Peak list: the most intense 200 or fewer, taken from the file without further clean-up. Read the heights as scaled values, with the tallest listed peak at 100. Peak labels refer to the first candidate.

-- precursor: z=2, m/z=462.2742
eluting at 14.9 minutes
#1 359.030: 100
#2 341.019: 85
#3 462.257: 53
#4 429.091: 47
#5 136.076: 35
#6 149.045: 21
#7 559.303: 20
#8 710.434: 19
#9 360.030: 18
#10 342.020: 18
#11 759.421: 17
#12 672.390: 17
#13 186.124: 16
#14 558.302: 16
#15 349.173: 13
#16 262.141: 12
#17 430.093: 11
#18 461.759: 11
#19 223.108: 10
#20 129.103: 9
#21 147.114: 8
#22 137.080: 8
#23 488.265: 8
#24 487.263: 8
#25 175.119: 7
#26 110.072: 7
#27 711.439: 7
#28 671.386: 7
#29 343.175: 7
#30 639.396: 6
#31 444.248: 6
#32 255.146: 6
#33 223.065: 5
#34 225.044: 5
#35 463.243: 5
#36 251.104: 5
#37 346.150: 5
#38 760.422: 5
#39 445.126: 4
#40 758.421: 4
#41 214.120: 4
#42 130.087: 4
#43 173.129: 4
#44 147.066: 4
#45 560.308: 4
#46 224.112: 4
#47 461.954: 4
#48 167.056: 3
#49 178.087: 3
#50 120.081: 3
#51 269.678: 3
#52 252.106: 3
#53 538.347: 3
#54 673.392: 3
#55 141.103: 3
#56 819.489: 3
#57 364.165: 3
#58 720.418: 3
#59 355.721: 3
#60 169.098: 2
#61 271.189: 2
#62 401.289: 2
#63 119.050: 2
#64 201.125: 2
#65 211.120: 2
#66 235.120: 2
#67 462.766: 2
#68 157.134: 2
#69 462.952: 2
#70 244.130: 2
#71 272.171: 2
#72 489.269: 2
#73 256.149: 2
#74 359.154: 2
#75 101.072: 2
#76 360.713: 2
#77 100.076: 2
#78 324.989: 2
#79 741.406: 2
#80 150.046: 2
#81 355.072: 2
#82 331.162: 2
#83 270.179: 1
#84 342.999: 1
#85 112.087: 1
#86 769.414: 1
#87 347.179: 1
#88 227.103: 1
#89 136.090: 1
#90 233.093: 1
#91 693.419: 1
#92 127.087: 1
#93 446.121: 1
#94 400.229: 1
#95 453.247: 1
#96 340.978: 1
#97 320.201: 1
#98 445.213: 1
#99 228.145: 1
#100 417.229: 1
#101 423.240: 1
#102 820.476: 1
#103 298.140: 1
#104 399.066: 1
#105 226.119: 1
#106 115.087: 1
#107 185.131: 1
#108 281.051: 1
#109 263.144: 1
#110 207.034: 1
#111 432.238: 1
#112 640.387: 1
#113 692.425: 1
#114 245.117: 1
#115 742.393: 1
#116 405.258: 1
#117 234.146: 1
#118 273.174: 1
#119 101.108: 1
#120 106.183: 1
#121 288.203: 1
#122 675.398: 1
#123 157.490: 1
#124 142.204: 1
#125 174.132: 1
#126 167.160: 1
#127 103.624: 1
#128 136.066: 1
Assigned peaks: y1 175.119 | y2 288.203 | y3 401.289 | y4 538.347 | y4++ 269.678 | y5 639.396 | y5++ 320.201 | y6 710.434 | y6++ 355.721 | y7++ 405.258 | b2 214.120 | y6-H2O 692.425 | a2 186.124 | immonium H 110.072 | immonium R-NH3 112.087 | y4++ isotope 270.179 | y6 isotope 711.439
Match: NVATHLIR [probable]
Mods: none
Matched intensity: 10%
Backbone bonds with an ion: 7 of 7
From protein: [Pyruvate dehydrogenase [acetyl-transferring]]-phosphatase 1, mitochondrial (PTC5, Q12511)
Organism: Saccharomyces cerevisiae
Order not fixed by the main ion series: none
Likely co-fragmented peptide: YSIASQPR [z=2] - b2 251.104 | y2 272.171 | y3 400.229 | y4 487.263 | y5 558.302 | y6 671.386 | y7 758.421

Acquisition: The sample analysed here came from Saccharomyces cerevisiae. Sample conditions: material: mitochondria; genotype: fmp40 deletion; method: Orbitrap Exploris 480, DDA positive mode. Cleaved with trypsin. The method of fragmentation was HCD.